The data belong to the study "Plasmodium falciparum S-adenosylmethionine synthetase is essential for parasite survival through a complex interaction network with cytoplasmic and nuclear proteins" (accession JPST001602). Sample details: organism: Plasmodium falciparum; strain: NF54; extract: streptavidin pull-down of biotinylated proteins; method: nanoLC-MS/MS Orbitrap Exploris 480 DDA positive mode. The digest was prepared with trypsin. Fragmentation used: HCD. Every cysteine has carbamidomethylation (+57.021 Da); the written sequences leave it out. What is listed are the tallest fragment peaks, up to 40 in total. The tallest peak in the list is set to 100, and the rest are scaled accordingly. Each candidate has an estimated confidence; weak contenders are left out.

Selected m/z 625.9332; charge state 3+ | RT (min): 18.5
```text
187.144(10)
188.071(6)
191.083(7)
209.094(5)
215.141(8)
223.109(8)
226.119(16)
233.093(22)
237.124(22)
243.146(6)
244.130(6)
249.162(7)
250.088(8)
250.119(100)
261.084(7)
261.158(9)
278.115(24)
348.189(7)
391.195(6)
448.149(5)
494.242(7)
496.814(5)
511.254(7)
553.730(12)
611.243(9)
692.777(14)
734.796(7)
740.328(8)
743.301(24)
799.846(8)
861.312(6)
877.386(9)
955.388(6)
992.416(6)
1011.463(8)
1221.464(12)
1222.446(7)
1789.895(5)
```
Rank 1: NYITYDNDHDNYSNK - 0.99
Chemical formula: C80H110N22O31
Calculated monoisotopic mass: 1874.7707 Da
Precursor error: +3.7 ppm
Matched intensity: 67%
Observed mass: 1874.778 Da
Fragment ions: y2+ (261.158) | y3+ (348.189) | y4+ (511.254) | y6+ (740.328) | y7+ (877.386) | y8+ (992.416) | y9++ (553.730) | y10+ (1221.464) | y10++ (611.243) | y11++ (692.777) | y12++ (743.301) | y13++ (799.846) | b2+ (278.115) | b3+ (391.195) | y2-H2O+ (243.146) | y2-NH3+ (244.130) | y12-NH3++ (734.796) | b2-NH3+ (261.084) | a2+ (250.119) | internal-IT-CO (187.144) | internal-IT (215.141)